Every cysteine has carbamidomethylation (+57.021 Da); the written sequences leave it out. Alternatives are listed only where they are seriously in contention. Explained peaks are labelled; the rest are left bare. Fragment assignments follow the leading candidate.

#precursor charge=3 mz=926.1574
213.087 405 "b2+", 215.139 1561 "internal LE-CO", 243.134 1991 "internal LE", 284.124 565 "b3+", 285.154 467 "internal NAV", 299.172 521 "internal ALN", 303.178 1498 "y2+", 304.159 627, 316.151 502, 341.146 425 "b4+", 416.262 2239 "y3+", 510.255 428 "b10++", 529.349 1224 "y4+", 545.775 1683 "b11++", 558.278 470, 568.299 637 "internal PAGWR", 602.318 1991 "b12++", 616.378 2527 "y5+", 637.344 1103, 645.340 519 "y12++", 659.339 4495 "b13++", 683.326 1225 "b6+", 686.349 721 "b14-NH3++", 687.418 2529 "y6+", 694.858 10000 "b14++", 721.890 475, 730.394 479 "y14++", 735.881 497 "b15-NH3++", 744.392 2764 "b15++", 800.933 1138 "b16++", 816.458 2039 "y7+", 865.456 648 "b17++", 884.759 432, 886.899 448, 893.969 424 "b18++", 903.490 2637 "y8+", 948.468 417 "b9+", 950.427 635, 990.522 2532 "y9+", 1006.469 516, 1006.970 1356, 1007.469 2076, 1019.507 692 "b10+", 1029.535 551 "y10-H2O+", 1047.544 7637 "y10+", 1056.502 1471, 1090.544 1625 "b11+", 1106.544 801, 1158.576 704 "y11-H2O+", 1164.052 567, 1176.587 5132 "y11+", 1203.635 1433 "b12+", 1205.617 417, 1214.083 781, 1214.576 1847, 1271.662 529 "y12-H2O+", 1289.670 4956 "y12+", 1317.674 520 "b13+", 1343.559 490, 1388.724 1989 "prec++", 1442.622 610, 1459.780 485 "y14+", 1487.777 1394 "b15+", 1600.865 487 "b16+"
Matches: {"DPAGWRPPAAALNAVLEGSSEASLLQR": "90%"}
Modifications: none
Elemental formula: C121H194N36O39
Theoretical neutral mass: 2775.4304 Da
Intensity explained: 84%
Measured neutral mass: 2775.450 Da

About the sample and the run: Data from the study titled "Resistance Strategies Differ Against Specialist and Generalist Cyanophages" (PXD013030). The sample: organism: Synechococcus; treatment: cyanophage infection. Protein cleavage by trypsin. Setup: Q Exactive, HCD.